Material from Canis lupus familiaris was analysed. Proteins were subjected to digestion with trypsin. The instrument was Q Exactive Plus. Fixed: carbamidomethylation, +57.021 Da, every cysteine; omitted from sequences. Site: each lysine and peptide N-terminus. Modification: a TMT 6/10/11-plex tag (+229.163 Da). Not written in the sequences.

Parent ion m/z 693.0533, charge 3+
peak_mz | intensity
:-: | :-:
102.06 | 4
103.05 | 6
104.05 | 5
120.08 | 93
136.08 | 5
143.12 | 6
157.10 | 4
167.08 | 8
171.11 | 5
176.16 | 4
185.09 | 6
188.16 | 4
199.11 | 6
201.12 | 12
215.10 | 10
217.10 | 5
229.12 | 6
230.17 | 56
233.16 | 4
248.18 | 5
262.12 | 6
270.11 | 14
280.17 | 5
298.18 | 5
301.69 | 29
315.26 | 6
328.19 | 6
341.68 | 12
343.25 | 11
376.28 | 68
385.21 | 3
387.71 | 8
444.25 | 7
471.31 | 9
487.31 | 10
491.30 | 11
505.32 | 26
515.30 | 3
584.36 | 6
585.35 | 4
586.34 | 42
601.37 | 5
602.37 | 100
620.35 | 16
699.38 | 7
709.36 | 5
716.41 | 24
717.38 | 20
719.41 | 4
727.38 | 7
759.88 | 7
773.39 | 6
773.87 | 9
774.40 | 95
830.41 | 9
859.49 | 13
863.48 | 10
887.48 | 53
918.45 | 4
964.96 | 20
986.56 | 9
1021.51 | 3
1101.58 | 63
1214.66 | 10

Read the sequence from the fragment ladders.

Given a precursor m/z of 693.0533 and a charge of 3+, the neutral mass equals 2076.138 Da.

Reading the y ions from the C-terminus, with water plus a proton (19.018) as the start:
y1 376.28: +357.26 = K(+229.16)
y2 505.32: +129.04 = E
y3 602.37: +97.05 = P
y4 716.41: +114.04 = N
y5 863.48: +147.07 = F
Last y ion to MH+: 1213.67 = an unread stretch

b ladder, read from the N-terminal end, beginning with a proton (1.007):
b1 343.25: +342.24 = L/I with the terminal +229.16
b2 471.31: +128.06 = Q
b3 586.34: +115.03 = D
b4 717.38: +131.04 = M
b5 774.40: +57.02 = G
b6 887.48: +113.08 = L/I
b7 986.56: +99.08 = V
b8 1101.58: +115.02 = D
b9 1214.66: +113.08 = L/I

The matched peptide reads LQDMGLVDLFNPEK and has a calculated mass of 2076.133 Da. Note that the steps do not separate L from I.

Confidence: near certain
Matched peaks: 102.06 -> imm E | 104.05 -> imm M | 120.08 -> imm F | 143.12 -> internal-GL-CO | 171.11 -> internal-GL | 201.12 -> internal-DL-CO | 215.10 -> internal-VD | 229.12 -> internal-DL | 230.17 -> intact tag | 262.12 -> internal-FN | 301.69 -> y3++ | 315.26 -> a1 | 328.19 -> internal-LVD | 343.25 -> b1 | 376.28 -> y1 | 385.21 -> internal-GLVD | 471.31 -> b2 | 487.31 -> y2-H2O | 505.32 -> y2 | 584.36 -> y3-H2O | 586.34 -> b3 | 602.37 -> y3 | 716.41 -> y4 | 717.38 -> b4 | 774.40 -> b5 | 859.49 -> a6 | 863.48 -> y5 | 887.48 -> b6 | 986.56 -> b7 | 1101.58 -> b8 | 1214.66 -> b9